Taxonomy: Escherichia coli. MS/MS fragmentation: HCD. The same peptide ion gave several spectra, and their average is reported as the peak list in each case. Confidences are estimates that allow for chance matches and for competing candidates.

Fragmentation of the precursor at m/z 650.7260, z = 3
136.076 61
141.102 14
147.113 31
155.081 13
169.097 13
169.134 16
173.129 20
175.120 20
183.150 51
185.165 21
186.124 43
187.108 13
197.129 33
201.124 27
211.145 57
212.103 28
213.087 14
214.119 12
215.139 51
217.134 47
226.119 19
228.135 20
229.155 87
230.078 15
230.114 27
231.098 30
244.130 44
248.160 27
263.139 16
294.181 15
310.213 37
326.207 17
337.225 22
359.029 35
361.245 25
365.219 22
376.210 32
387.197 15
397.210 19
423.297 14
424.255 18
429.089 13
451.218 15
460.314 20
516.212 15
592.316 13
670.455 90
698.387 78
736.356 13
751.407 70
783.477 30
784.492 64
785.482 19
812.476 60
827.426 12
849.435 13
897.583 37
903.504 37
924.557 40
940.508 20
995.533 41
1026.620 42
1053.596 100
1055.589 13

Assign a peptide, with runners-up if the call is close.
1. LERDLALIEINPLVITK (high)

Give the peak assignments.
147.11	y1 +K
248.16	y2 +T
361.25	y3 +I
460.31	y4 +V
670.46	y6 +PL
784.49	y7 +N
897.58	y8 +I
1026.62	y9 +E
698.39	b6
924.56	b8 +LI
1053.60	b9 +E
215.14	a2
310.21	internal PLV
423.30	internal PLVI
424.26	internal NPLV
785.48	y7 M+1

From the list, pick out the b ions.
b6, b8 and b9.

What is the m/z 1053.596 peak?
The signal at m/z 1053.596 corresponds to b9, namely the first 9 residues (LERDLALIE), charge 1+.

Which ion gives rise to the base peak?
What appears at m/z 1053.596 is b9, namely the first 9 residues (LERDLALIE), charge 1+.